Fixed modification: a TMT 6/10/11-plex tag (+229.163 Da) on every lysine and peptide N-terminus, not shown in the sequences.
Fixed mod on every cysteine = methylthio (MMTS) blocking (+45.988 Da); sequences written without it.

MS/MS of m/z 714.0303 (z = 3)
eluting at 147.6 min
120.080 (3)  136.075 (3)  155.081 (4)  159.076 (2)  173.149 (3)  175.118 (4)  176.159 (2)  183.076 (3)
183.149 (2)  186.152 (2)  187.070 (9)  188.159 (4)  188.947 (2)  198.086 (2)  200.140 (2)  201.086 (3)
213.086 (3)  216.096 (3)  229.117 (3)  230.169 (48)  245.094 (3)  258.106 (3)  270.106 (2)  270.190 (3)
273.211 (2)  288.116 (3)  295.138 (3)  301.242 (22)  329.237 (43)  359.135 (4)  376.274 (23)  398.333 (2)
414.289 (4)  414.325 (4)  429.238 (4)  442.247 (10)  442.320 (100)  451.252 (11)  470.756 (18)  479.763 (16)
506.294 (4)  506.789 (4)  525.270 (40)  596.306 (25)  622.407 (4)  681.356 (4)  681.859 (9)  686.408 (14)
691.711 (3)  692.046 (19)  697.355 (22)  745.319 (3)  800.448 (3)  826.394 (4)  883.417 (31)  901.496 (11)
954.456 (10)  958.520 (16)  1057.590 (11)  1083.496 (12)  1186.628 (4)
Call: VLPM(+15.99)NTGVEAGETACK, very high, 99%
Monoisotopic mass: 2139.0780 Da
Precursor error: -4.2 ppm
Bonds covered: 14 of 15
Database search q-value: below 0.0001
Precursor neutral mass: 2139.069 Da
Matched peaks:
159.076	int TG
183.076	int EA-H2O
187.070	int GE
198.086	int NT-H2O
201.086	int EA
216.096	int NT
229.117	int VE
230.169	whole tag
245.094	int PM(+15.99)
258.106	int EAG
270.106	int GET-H2O
288.116	int GET
301.242	a(1)+
329.237	b(1)+
359.135	int PM(+15.99)N
376.274	y(1)+
414.325	a(2)+
442.320	b(2)+
525.270	y(2)+
596.306	y(3)+
622.407	b(4)-CH4SO+
686.408	b(4)+
697.355	y(4)+
800.448	b(5)+
826.394	y(5)+
883.417	y(6)+
901.496	b(6)+
954.456	y(7)+
958.520	b(7)+
1057.590	b(8)+
1083.496	y(8)+
1186.628	b(9)+

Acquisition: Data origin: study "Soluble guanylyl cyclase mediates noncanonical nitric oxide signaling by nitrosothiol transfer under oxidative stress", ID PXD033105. The study covers Mus musculus and Rattus norvegicus. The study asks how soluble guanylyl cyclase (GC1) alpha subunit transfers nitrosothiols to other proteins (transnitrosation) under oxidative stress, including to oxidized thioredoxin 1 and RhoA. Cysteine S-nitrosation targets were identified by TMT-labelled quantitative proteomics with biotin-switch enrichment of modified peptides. Digestion protease: trypsin. Instrument = Q Exactive HF.